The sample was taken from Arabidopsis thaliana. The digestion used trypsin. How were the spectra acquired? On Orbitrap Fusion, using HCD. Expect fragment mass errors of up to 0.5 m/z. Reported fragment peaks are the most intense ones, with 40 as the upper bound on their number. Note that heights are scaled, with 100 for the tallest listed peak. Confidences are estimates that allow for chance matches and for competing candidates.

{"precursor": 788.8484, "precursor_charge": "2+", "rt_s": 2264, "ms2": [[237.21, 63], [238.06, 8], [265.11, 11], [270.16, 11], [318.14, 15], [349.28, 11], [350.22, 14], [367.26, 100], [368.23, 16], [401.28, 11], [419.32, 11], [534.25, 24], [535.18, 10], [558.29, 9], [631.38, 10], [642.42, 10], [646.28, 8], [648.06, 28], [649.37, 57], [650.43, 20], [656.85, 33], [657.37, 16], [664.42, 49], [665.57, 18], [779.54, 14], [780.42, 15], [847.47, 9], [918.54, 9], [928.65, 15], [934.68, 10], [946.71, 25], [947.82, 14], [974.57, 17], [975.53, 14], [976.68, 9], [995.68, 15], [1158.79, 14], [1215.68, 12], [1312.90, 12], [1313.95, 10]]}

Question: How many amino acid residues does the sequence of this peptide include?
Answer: 14 residues long.

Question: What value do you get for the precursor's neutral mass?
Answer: With 1.00728 as the proton mass, (m/z − 1.00728) × 2 = 1575.682 Da.

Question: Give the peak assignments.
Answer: 237.21 = a2 | 265.11 = b2 | 270.16 = y2 | 349.28 = y3-H2O | 350.22 = y3-NH3 | 367.26 = y3 | 368.23 = y3 isotope | 401.28 = b4-H2O | 419.32 = b4 | 648.06 = y12-H2O^2 | 656.85 = y12^2 | 664.42 = y6 | 779.54 = y7 | 995.68 = y9 | 1158.79 = y10 | 1215.68 = y11 | 1312.90 = y12 | 1313.95 = y12 isotope

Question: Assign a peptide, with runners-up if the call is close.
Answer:
  TYPGYTDDPTVPNH	99%